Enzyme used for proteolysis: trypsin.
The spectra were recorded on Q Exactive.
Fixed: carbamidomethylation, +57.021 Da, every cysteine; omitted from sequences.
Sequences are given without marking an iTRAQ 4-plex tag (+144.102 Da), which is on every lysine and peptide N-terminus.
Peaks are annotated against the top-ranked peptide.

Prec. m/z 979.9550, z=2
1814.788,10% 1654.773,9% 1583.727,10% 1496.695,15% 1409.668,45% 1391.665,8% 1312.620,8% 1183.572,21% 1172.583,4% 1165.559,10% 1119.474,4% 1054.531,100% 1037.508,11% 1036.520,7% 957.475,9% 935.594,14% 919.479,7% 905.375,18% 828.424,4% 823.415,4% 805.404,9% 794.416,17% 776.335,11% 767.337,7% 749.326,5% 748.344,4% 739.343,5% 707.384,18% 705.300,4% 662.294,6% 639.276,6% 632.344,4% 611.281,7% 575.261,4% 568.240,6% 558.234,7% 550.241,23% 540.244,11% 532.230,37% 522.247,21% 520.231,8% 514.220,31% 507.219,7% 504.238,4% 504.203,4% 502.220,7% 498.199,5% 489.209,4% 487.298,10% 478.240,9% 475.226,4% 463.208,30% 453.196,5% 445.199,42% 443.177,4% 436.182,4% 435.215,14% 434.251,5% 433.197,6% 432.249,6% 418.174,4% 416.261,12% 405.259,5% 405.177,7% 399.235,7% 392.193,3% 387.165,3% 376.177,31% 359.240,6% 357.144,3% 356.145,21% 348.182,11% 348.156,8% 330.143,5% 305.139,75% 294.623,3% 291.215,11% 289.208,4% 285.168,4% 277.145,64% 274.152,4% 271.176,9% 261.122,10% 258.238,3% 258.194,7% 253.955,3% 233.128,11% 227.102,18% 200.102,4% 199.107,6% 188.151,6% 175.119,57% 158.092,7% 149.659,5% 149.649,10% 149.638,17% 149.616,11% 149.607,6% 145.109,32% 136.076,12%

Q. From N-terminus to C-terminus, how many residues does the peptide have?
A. The peptide is 17 residues long.

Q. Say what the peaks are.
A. 175.119 is y1 +R; 359.240 is y3 +AL; 416.261 is y4 +G; 487.298 is y5 +A; 707.384 is y7 +GY; 794.416 is y8 +S; 957.475 is y9 +Y; 1054.531 is y10 +P; 1183.572 is y11 +E; 1312.620 is y12 +E; 1409.668 is y13 +P; 1496.695 is y14 +S; 1583.727 is y15 +S; 1654.773 is y16 +A; 305.139 is b1 +C; 376.177 is b2 +A; 463.208 is b3 +S; 550.241 is b4 +S; 776.335 is b6 +PE; 905.375 is b7 +E; 158.092 is y1-NH3; 271.176 is y2-NH3; 399.235 is y4-NH3; 1036.520 is y10-H2O; 1037.508 is y10-NH3; 1165.559 is y11-H2O; 1391.665 is y13-H2O; 445.199 is b3-H2O; 532.230 is b4-H2O; 277.145 is a1; 348.182 is a2; 435.215 is a3; 522.247 is a4; 748.344 is a6; 199.107 is int. PE-CO; 200.102 is int. AGA; 227.102 is int. PE; 233.128 is int. PY-CO; 261.122 is int. PY; 330.143 is int. PYS-H2O; 348.156 is int. PYS; 356.145 is int. PEE; 405.177 is int. PYSG; 443.177 is int. SPEE; 453.196 is int. PEEP; 568.240 is int. PYSGY; 639.276 is int. PYSGYA; 136.076 is imm Y; 145.109 is whole tag

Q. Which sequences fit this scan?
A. CASSPEEPYSGYAGALR
Est. probability: 99%

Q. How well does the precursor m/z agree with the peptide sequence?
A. Calculation gives m/z 979.9554, hence an error of -0.4 ppm.

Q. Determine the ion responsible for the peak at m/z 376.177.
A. m/z 376.177 is b2: the first 2 residues (CA), charge 1+.

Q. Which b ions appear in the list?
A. b1, b2, b3, b4, b6 and b7.